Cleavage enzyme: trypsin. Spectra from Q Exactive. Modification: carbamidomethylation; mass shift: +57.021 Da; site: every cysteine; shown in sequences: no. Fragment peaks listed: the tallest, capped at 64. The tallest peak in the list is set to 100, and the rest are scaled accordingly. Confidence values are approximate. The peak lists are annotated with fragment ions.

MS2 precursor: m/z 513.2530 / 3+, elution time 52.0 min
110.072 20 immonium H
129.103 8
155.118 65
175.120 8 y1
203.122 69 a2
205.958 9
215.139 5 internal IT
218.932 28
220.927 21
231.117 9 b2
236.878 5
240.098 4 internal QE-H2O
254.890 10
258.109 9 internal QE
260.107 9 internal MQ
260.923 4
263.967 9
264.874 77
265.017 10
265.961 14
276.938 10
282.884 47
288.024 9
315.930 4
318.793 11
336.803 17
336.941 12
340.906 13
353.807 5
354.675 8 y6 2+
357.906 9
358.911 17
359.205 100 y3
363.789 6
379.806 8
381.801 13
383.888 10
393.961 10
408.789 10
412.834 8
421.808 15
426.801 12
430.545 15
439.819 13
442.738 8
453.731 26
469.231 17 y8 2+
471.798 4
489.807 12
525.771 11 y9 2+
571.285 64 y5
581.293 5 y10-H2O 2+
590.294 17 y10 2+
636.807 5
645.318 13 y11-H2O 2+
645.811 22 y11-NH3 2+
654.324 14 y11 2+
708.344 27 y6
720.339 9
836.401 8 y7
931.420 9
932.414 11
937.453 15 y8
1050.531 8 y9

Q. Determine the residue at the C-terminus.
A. Arginine (R)

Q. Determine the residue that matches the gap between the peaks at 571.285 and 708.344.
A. Peak-to-peak difference 137.059; matches histidine (H), residue mass 137.059.

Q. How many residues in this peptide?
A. The peptide is 13 residues long.

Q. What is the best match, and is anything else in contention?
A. VMQEITQHPDPSR [99%]

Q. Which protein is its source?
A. Eukaryotic translation initiation factor 3 subunit a (Tc00.1047053508919.140, Q4DL69, Trypanosoma cruzi), residues 275 to 287 (shared; other genes: 1).

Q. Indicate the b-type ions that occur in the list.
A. b2.

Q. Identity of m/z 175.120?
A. Peak at m/z 175.120, assigned y1: the last residue (R), charge 1+.

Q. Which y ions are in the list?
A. y1, y3, y5, y6, y7, y8, y9, y10 and y11.